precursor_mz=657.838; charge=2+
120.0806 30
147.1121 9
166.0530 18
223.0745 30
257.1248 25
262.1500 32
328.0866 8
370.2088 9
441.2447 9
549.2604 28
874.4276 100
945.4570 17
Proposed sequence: AANLAPLDTADSR - high
Modifications: none
Matched intensity: 70%
Bond coverage: 5 of 12
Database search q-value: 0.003
Observed mass: 1313.661 Da
Ion assignments: 257.1248 b3 | 262.1500 y2 | 370.2088 b4 | 441.2447 b5 | 549.2604 y5 | 874.4276 y8 | 945.4570 y9

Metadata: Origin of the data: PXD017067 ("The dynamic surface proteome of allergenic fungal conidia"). Digested with trypsin. MS instrument: Q Exactive.